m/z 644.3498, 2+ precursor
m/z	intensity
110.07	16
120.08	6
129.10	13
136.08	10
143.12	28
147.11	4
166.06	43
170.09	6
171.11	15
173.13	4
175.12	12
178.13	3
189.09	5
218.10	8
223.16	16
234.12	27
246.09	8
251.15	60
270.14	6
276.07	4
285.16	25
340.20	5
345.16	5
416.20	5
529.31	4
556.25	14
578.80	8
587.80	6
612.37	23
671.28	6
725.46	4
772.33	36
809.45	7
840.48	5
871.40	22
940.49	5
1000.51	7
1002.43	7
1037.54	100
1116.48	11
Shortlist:
1. IHPMTIISGYR [0.99]
Formula: C58H94N16O15S
Calculated mass: 1286.6805 Da
Cleavages seen: 5 of 10
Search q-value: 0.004
Precursor neutral mass: 1286.685 Da
Stretches of unproven order: T5-Y10
Peak annotations: 110.07 [immonium H]; 136.08 [immonium Y]; 175.12 [y1]; 223.16 [a2]; 251.15 [b2]; 578.80 [y10-H2O++]; 587.80 [y10++]; 809.45 [y7]; 940.49 [y8]; 1037.54 [y9]
Probably co-isolated: STVC[+57.0215]DIPPTGLK (2+), giving 147.11 [y1]; 189.09 [b2]; 612.37 [y6]; 725.46 [y7]; 840.48 [y8]; 1000.51 [y9]

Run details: Proteins were digested with trypsin. Instrument = Q Exactive HF.